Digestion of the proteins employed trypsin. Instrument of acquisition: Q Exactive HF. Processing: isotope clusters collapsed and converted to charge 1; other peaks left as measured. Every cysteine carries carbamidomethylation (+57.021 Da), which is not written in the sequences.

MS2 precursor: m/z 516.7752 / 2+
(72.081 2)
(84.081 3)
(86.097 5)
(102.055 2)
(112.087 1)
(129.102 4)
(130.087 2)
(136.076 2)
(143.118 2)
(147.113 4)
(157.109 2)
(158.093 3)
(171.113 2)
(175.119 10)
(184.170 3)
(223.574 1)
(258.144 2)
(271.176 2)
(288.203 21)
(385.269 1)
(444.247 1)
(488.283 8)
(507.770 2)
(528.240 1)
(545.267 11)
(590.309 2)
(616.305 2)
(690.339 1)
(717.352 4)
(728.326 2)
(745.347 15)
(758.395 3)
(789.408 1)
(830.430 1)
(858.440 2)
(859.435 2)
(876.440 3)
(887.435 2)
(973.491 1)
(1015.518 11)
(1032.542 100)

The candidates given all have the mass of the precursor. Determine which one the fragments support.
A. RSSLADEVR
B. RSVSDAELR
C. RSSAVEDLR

RSVSDAELR, labeled B.

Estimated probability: 99%
Fragment annotation:
ion	m/z
immonium V	72.08
immonium L/I	86.10
immonium E	102.06
immonium R-NH3	112.09
y1-H2O	157.11
y1-NH3	158.09
y1	175.12
y2-NH3	271.18
y2	288.20
y4	488.28
precursor-H2O++	507.77
b5-NH3	528.24
b5	545.27
b6	616.31
y6	690.34
a7	717.35
b7-NH3	728.33
b7	745.35
y7	789.41
y8	876.44
precursor	1032.54